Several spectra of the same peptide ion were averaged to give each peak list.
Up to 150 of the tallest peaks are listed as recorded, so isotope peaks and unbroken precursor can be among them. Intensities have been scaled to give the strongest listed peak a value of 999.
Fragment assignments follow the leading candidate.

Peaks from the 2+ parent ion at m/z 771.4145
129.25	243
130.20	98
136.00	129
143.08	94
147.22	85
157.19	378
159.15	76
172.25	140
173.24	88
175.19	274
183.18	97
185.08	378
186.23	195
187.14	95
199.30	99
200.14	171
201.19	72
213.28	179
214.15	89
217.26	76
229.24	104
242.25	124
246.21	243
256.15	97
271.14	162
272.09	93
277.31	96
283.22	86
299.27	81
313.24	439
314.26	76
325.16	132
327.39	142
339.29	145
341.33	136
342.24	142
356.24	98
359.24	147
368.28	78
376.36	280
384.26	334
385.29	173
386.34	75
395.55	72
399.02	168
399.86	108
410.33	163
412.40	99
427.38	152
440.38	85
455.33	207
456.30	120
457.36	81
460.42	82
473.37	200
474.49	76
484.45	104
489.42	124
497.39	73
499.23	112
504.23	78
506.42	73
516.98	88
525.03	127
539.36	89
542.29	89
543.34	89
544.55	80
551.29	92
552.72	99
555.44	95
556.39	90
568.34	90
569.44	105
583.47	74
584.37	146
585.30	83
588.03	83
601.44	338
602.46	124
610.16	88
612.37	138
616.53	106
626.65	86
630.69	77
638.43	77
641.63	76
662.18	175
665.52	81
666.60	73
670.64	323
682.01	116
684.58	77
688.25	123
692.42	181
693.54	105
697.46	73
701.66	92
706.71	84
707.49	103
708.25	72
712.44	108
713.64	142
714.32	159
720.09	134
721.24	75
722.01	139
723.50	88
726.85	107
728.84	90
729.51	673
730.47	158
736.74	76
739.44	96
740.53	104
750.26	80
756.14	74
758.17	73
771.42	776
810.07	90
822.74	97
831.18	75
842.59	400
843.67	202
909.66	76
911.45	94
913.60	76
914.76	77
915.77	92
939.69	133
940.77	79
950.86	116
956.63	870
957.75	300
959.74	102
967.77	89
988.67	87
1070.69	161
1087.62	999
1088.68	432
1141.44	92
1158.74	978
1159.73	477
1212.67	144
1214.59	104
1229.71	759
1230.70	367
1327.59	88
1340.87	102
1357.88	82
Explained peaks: 175.19 -> y1 | 246.21 -> y2 | 359.24 -> y3 | 473.37 -> y4 | 601.44 -> y5 | 729.51 -> y6 | 842.59 -> y7 | 956.63 -> y8 | 1087.62 -> y9 | 1158.74 -> y10 | 1229.71 -> y11 | 1357.88 -> y12 | 185.08 -> b2 | 313.24 -> b3 | 384.26 -> b4 | 455.33 -> b5 | 229.24 -> y2-NH3 | 341.33 -> y3-H2O | 342.24 -> y3-NH3 | 583.47 -> y5-H2O | 584.37 -> y5-NH3 | 712.44 -> y6-NH3 | 1212.67 -> y11-NH3 | 568.34 -> b6-H2O | 569.44 -> b6-NH3 | 427.38 -> a5 | 913.60 -> a9 | 157.19 -> a2 or y1-H2O | 474.49 -> y4+i | 602.46 -> y5+i | 730.47 -> y6+i | 843.67 -> y7+i | 957.75 -> y8+i | 1088.68 -> y9+i | 1159.73 -> y10+i | 1230.70 -> y11+i
Rank 1: ALQAAMNLQQNLAR
Confidence: confident
Other possibilities: -
Calculated monoisotopic mass: 1540.8144 Da
Explained intensity: 46%
Order not fixed by the main ion series: A1-L2

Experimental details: Sample organism: Zea mays. Method used for fragmentation: HCD. MS2 resolution: low (0.5 m/z tolerance).